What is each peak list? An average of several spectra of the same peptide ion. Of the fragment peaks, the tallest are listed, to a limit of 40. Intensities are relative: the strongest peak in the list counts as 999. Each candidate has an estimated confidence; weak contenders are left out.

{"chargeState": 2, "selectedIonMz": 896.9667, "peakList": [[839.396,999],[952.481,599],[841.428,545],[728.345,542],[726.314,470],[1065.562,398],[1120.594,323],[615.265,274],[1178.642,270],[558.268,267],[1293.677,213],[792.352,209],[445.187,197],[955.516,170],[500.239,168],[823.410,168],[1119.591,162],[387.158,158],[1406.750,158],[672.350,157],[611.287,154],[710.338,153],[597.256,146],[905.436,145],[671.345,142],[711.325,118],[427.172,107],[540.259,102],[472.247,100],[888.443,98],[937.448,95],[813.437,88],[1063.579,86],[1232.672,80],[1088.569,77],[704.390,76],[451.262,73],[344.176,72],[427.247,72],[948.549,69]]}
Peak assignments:
- 451.26: y3
- 611.29: y4
- 726.31: y5
- 839.40: y6
- 952.48: y7
- 1065.56: y8
- 1178.64: y9
- 1293.68: y10
- 1406.75: y11
- 387.16: b5
- 500.24: b6
- 615.27: b7
- 728.35: b8
- 841.43: b9
- 597.26: b7-H2O
- 710.34: b8-H2O
- 711.33: b8-NH3
- 823.41: b9-H2O
- 472.25: a6
- 813.44: a9
- 888.44: precursor-NH3(2+)
Assignment: SGGGQLDLLILDC(+57.02)LYR
Est. probability: 99%
Alternative assignments: none
Molecular formula: C78H129N21O25S
Calculated monoisotopic mass: 1791.9189 Da

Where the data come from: Sample from Zea mays. Fragmentation: CID.